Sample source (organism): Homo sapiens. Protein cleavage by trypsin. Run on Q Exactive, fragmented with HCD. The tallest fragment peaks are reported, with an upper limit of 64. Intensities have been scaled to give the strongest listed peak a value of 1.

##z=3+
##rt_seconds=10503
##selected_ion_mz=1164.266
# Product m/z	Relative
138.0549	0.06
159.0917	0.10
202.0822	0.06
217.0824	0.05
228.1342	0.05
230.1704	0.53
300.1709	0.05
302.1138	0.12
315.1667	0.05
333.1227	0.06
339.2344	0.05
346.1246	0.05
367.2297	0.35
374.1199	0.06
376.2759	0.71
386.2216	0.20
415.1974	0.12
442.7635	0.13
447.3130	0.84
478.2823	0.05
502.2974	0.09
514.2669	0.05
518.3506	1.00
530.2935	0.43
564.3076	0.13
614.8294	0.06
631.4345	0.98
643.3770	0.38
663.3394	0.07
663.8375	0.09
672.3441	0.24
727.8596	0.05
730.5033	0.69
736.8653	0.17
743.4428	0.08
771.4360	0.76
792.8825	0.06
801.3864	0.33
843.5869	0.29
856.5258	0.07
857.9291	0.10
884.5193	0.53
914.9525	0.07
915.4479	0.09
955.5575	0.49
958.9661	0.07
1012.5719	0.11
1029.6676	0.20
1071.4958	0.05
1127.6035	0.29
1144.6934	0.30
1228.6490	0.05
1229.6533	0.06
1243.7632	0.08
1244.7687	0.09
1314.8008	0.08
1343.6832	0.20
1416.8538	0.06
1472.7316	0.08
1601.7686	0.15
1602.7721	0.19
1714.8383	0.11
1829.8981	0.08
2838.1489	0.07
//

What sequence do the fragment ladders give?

Charge 3+ and m/z 1164.266 put the neutral mass of the precursor at 3489.776 Da.

y series, C-terminal residue first, counted from water plus a proton (19.018):
y1 376.2759: +357.2581 = K(+229.16)
y2 447.3130: +71.0371 = A
y3 518.3506: +71.0376 = A
y4 631.4345: +113.0839 = L/I
y5 730.5033: +99.0688 = V
y6 843.5869: +113.0836 = L/I
y7 1029.6676: +186.0807 = W
y8 1144.6934: +115.0258 = D
y9 1243.7632: +99.0698 = V
y10 1314.8008: +71.0376 = A
Subtracting the last y ion from MH+: 2175.98 = a gap (residues unknown)

From the N-terminus, the b series, with one proton (1.007) as its origin:
b1 367.2297: +366.2224 = H with the terminal +229.16
b2 530.2935: +163.0638 = Y
b3 643.3770: +113.0835 = L/I
b4 771.4360: +128.0590 = Q
b5 884.5193: +113.0833 = L/I
b6 955.5575: +71.0382 = A
b7 1012.5719: +57.0144 = G
b8 1127.6035: +115.0316 = D
b9 1228.6490: +101.0455 = T
b10 1343.6832: +115.0342 = D
b11 1472.7316: +129.0484 = E
b12 1601.7686: +129.0370 = E
b13 1714.8383: +113.0697 = L/I

Given the precursor mass, the b ion at 1714.8383 and the y ion at 1314.8008 break bonds that are 462.15 apart: a gap (residues unknown)

The steps fix (tmt)-HYLQLAGDTDEEL[gap 462.15]AVDWLVLAAK(tmt), where a mass stands for residues that they leave open. L is written for L/I.

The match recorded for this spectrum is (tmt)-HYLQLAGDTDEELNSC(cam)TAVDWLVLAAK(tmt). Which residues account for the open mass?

- NSC(cam)T: calculated 462.153, observed 462.15
The whole peptide comes to 3489.786 Da, against 3489.776 measured.

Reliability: 0.99
Peak identities: 376.2759: y1; 447.3130: y2; 518.3506: y3; 631.4345: y4; 730.5033: y5; 843.5869: y6; 1029.6676: y7; 1144.6934: y8; 1243.7632: y9; 1314.8008: y10; 367.2297: b1; 530.2935: b2; 643.3770: b3; 771.4360: b4; 386.2216: b4^2+; 884.5193: b5; 442.7635: b5^2+; 955.5575: b6; 478.2823: b6^2+; 1012.5719: b7; 1127.6035: b8; 564.3076: b8^2+; 1228.6490: b9; 614.8294: b9^2+; 1343.6832: b10; 672.3441: b10^2+; 1472.7316: b11; 736.8653: b11^2+; 1601.7686: b12; 801.3864: b12^2+; 1714.8383: b13; 857.9291: b13^2+; 914.9525: b14^2+; 663.3394: b10-H2O^2+; 663.8375: b10-NH3^2+; 727.8596: b11-H2O^2+; 339.2344: a1; 502.2974: a2; 743.4428: a4; 856.5258: a5; 202.0822: int(NS); 217.0824: int(DT); 228.1342: int(LN); 300.1709: int(WL); 302.1138: int(DW); 315.1667: int(LNS); 333.1227: int(C(cam)TA); 346.1246: int(TDE); 374.1199: int(DEE); 415.1974: int(DWL); 514.2669: int(VDWL); 159.0917: W immonium; 230.1704: intact tag; 915.4479: b14^2+ isotope; 1229.6533: b9 isotope; 1244.7687: y9 isotope; 1602.7721: b12 isotope